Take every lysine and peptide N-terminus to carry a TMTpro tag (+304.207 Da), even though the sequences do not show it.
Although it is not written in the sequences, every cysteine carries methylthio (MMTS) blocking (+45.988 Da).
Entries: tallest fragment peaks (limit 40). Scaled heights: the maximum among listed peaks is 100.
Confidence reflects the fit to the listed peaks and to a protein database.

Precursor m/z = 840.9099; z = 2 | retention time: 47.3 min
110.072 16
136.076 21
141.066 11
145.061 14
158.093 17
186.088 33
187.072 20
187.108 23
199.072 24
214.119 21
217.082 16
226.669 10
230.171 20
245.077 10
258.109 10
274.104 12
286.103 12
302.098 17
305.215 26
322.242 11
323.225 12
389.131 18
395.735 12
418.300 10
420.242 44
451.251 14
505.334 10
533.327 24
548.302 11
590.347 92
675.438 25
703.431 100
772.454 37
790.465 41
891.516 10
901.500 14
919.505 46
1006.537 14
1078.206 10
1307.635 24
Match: DLGLSESGEDVNAA
Reliability: near certain
Calculated mass: 1679.8175 Da | Error: -7.3 ppm | Share of listed intensity explained: 79% | Bonds covered: 8 of 13 | Species: Homo sapiens
Peak annotations: 145.061: internal-SG; 158.093: internal-NA-CO; 186.088: internal-NA; 187.072: internal-GE; 199.072: internal-SE-H2O; 214.119: internal-VN; 217.082: internal-SE; 245.077: internal-ED; 258.109: y3-NH3; 274.104: internal-ESG; 302.098: internal-GED; 305.215: intact tag; 389.131: internal-SGED; 420.242: b1; 505.334: a2; 533.327: b2; 590.347: b3; 675.438: a4; 703.431: b4; 772.454: b5-H2O; 790.465: b5; 891.516: a6; 901.500: b6-H2O; 919.505: b6; 1006.537: b7; 1307.635: b10

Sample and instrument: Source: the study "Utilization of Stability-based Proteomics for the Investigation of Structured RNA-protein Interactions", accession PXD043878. Biological source: Homo sapiens. Sample details: strain: LNCaP; material: nuclear lysate. The digesting enzyme was trypsin. MS/MS on Orbitrap Exploris 480, fragmentation by HCD.